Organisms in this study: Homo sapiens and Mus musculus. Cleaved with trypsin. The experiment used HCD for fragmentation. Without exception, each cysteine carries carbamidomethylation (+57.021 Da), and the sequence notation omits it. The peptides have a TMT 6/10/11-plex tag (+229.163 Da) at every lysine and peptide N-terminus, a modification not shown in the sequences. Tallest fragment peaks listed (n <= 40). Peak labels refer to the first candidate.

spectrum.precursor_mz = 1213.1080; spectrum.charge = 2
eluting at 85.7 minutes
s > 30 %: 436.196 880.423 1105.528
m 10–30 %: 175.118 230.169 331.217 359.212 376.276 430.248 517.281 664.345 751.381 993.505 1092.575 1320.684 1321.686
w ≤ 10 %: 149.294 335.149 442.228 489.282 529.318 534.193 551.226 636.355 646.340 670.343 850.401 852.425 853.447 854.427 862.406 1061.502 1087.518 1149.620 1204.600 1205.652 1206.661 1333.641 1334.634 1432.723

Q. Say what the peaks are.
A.
  175.118 y1
  335.149 y2
  436.196 y3
  551.226 y4
  850.401 y7
  1105.528 y10
  1333.641 y12
  359.212 b1
  430.248 b2
  517.281 b3
  664.345 b4
  751.381 b5
  880.423 b6
  993.505 b7
  1092.575 b8
  1205.652 b9
  1320.684 b10
  534.193 y4-17
  1087.518 y10-18
  646.340 b4-18
  862.406 b6-18
  331.217 a1
  489.282 a3
  636.355 a4
  852.425 a6
  1204.600 p-17^2
  442.228 int(PGTSV)
  230.169 cleaved tag
  1206.661 b9+i
  1321.686 b10+i
  1334.634 y12+i

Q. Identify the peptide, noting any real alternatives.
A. EASFSELVLDPGTSVIDTCR, confident, 99%

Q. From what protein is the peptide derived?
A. Tyrosine--tRNA ligase, mitochondrial (Yars2, Q8BYL4, Mus musculus), residues 390 to 409.